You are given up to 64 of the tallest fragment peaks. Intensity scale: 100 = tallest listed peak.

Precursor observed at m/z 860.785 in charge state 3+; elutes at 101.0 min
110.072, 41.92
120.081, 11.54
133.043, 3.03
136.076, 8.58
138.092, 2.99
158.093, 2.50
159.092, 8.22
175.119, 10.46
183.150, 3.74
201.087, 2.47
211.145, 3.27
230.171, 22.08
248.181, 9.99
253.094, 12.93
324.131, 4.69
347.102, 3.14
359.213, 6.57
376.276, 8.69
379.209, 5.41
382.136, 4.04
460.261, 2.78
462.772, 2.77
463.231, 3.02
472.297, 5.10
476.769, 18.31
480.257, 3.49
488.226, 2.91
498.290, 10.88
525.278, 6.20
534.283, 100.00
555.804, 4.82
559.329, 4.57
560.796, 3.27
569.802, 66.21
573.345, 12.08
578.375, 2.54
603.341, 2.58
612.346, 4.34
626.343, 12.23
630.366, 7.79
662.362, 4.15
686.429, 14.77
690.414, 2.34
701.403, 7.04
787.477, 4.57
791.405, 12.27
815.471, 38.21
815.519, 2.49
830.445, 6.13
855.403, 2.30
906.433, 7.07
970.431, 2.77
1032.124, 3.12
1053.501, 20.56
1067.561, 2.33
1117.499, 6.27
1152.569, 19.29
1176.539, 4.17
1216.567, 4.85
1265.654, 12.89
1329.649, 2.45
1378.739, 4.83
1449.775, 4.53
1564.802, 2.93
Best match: (+229.16)-EITLEHDALLVFDEVM(+15.99)TGFR, probability 0.99
Modified residues: a TMT 6/10/11-plex tag on the N-terminus and oxidation on M16
Molecular formula: C113[13C]4H183N26[15N]O36S
Monoisotopic mass: 2579.3144 Da
Share of listed intensity explained: 81%
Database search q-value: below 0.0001
Observed mass: 2579.333 Da
Order taken from the database: E14-M16, G18-F19
Matched peaks:
110.072, 41.92 Imm-H
120.081, 11.54 Imm-F
133.043, 3.03 n/a
136.076, 8.58 n/a
138.092, 2.99 n/a
158.093, 2.50 y1-17
159.092, 8.22 n/a
175.119, 10.46 y1
183.150, 3.74 n/a
201.087, 2.47 n/a
211.145, 3.27 n/a
230.171, 22.08 tag ion
248.181, 9.99 n/a
253.094, 12.93 int HD
324.131, 4.69 int HDA
347.102, 3.14 n/a
359.213, 6.57 b1
376.276, 8.69 n/a
379.209, 5.41 y3
382.136, 4.04 int EHD
460.261, 2.78 n/a
462.772, 2.77 n/a
463.231, 3.02 y4-17
472.297, 5.10 b2
476.769, 18.31 b6^2
480.257, 3.49 y4
488.226, 2.91 n/a
498.290, 10.88 n/a
525.278, 6.20 b7-18^2
534.283, 100.00 b7^2
555.804, 4.82 n/a
559.329, 4.57 n/a
560.796, 3.27 b8-18^2
569.802, 66.21 b8^2
573.345, 12.08 b3
578.375, 2.54 n/a
603.341, 2.58 n/a
612.346, 4.34 n/a
626.343, 12.23 b9^2
630.366, 7.79 n/a
662.362, 4.15 y6-64
686.429, 14.77 b4
690.414, 2.34 n/a
701.403, 7.04 n/a
787.477, 4.57 a5
791.405, 12.27 y7-64
815.471, 38.21 b5
815.519, 2.49 n/a
830.445, 6.13 n/a
855.403, 2.30 y7
906.433, 7.07 y8-64
970.431, 2.77 y8
1032.124, 3.12 n/a
1053.501, 20.56 y9-64
1067.561, 2.33 b7
1117.499, 6.27 y9
1152.569, 19.29 y10-64
1176.539, 4.17 n/a
1216.567, 4.85 y10
1265.654, 12.89 y11-64
1329.649, 2.45 y11
1378.739, 4.83 y12-64
1449.775, 4.53 y13-64
1564.802, 2.93 y14-64
Another precursor seems to contribute: (+229.16)-ETVAAEC(+57.02)ADMGWGQFK(+229.16)PLLAEAAIEALRPIQTK(+229.16) [z=5] - 376.276 y1; 460.261 b2; 559.329 b3; 630.366 b4; 701.403 b5; 815.519 y5; 830.445 b6; 1176.539 b9

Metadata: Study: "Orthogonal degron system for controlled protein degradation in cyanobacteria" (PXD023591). The sample is from Synechococcus elongatus PCC 7942 = FACHB-805. Sample conditions: strain: PCC 7942; method: TMT labelling, nanoLC-MS/MS Q Exactive HF-X, HCD DDA; mixed conditions: uninduced, 2 h induced, 4 h induced degron system (3 replicates each). Enzyme: trypsin.